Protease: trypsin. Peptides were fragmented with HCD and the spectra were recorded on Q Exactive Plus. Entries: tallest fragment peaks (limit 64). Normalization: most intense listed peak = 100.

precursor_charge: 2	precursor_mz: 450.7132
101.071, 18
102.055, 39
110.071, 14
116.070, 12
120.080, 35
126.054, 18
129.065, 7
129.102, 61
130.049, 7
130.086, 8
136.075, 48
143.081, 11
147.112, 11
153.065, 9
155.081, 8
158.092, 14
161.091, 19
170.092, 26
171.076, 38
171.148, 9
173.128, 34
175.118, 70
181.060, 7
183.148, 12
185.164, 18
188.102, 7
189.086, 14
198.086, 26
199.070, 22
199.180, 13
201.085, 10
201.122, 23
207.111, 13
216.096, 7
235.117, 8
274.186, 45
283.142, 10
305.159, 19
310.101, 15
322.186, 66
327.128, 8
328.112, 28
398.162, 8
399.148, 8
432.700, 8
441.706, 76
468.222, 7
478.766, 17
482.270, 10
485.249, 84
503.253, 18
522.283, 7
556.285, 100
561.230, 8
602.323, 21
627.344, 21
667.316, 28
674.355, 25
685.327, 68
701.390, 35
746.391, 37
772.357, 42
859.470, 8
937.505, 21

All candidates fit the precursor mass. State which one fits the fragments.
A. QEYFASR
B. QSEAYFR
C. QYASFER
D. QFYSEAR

Answer: B

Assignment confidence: 99%
Peak annotations: [(101.071, "a(1)"), (102.055, "imm E"), (120.080, "imm F"), (136.075, "imm Y"), (158.092, "y(1)-NH3"), (175.118, "y(1)"), (188.102, "a(2)"), (198.086, "b(2)-H2O"), (199.070, "b(2)-NH3"), (201.085, "int. EA"), (216.096, "b(2)"), (305.159, "y(2)-NH3"), (322.186, "y(2)"), (327.128, "b(3)-H2O"), (328.112, "b(3)-NH3"), (398.162, "b(4)-H2O"), (399.148, "b(4)-NH3"), (441.706, "precursor-H2O 2+"), (468.222, "y(3)-NH3"), (485.249, "y(3)"), (556.285, "y(4)"), (561.230, "b(5)-H2O"), (667.316, "y(5)-H2O"), (685.327, "y(5)"), (772.357, "y(6)")]